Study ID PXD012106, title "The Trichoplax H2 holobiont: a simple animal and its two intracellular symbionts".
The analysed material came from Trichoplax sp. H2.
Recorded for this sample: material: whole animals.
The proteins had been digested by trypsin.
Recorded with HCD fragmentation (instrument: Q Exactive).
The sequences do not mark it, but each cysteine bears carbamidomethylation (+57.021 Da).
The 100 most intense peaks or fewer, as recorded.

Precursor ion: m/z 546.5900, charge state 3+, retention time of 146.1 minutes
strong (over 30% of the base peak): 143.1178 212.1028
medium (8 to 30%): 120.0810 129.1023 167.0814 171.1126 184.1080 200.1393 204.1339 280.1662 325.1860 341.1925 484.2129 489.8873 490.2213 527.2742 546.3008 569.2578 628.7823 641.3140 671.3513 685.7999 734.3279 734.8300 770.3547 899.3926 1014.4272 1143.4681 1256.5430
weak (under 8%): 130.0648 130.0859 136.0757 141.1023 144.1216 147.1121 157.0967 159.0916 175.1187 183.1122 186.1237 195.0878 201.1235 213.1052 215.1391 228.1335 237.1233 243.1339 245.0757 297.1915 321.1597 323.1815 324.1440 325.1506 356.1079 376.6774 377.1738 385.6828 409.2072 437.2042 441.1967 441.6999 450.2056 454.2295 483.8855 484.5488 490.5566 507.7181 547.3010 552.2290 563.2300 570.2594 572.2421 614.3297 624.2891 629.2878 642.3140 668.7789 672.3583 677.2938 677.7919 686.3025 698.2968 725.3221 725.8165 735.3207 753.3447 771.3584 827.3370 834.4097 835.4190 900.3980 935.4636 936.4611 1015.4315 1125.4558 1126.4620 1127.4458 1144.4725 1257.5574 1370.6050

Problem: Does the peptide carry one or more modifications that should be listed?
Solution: The answer is no.

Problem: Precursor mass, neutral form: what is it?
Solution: Computed: 1636.748 Da. Method: (m/z − 1.00728) × 3.

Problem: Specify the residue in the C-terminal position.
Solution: K, that is, lysine.

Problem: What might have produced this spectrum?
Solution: GIPNIEDEENWHGK - 99%

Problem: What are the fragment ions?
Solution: 147.1121: y1, 204.1339: y2, 341.1925: y3, 527.2742: y4, 641.3140: y5, 321.1597: y5(2+), 770.3547: y6, 385.6828: y6(2+), 899.3926: y7, 450.2056: y7(2+), 1014.4272: y8, 507.7181: y8(2+), 1143.4681: y9, 572.2421: y9(2+), 1256.5430: y10, 628.7823: y10(2+), 1370.6050: y11, 685.7999: y11(2+), 734.3279: y12(2+), 489.8873: y12(3+), 171.1126: b2, 129.1023: y1-H2O, 130.0859: y1-NH3, 186.1237: y2-H2O, 323.1815: y3-H2O, 624.2891: y5-NH3, 376.6774: y6-H2O(2+), 377.1738: y6-NH3(2+), 441.1967: y7-H2O(2+), 1125.4558: y9-H2O, 563.2300: y9-H2O(2+), 677.2938: y11-NH3(2+), 725.3221: y12-H2O(2+), 725.8165: y12-NH3(2+), 143.1178: a2, 184.1080: int(PN-CO), 195.0878: int(HG), 200.1393: int(NI-CO), 212.1028: int(PN), 215.1391: int(IE-CO), 228.1335: int(NI), 243.1339: int(IE), 245.0757: int(ED), 324.1440: int(WH), 325.1860: int(IPN), 454.2295: int(PNIE), 569.2578: int(PNIED), 698.2968: int(PNIEDE), 159.0916: Imm-W, 144.1216: a2 iso1, 213.1052: int(PN) iso1, 441.6999: y7-H2O(2+) iso1, 490.2213: y12(3+) iso1, 490.5566: y12(3+) iso2, 570.2594: int(PNIED) iso1, 629.2878: y10(2+) iso1, 642.3140: y5 iso1, 677.7919: y11-NH3(2+) iso1, 686.3025: y11(2+) iso1, 734.8300: y12(2+) iso1, 771.3584: y6 iso1, 900.3980: y7 iso1, 1015.4315: y8 iso1, 1126.4620: y9-H2O iso1, 1144.4725: y9 iso1, 1257.5574: y10 iso1